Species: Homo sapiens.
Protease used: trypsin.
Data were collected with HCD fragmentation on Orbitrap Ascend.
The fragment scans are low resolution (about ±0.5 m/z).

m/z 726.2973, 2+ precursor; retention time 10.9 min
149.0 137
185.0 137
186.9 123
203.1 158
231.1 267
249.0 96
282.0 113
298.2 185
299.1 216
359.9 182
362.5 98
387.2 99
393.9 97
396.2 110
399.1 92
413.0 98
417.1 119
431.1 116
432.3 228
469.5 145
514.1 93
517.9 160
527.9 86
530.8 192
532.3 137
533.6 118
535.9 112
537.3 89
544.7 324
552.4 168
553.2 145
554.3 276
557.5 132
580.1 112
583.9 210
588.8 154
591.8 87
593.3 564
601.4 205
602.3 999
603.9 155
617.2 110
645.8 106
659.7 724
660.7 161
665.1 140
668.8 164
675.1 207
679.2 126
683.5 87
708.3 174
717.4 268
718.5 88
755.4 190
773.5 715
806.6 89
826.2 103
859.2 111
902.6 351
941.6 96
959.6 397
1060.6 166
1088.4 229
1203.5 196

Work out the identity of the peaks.
231.1 → y(2)-H2O
249.0 → y(2)
432.3 → b(3)
532.3 → y(5)-H2O
544.7 → b(9)^2
602.3 → b(10)^2
659.7 → b(11)^2
679.2 → y(6)
717.4 → prec-H2O^2
755.4 → b(6)-H2O
773.5 → b(6)
902.6 → b(7)
941.6 → b(8)-H2O
959.6 → b(8)
1088.4 → b(9)
1203.5 → b(10)

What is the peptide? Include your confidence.
K(+8.01)R(+10.01)EPEDEGEDDD
Assignment confidence: almost certain, 99%
Alternatives: none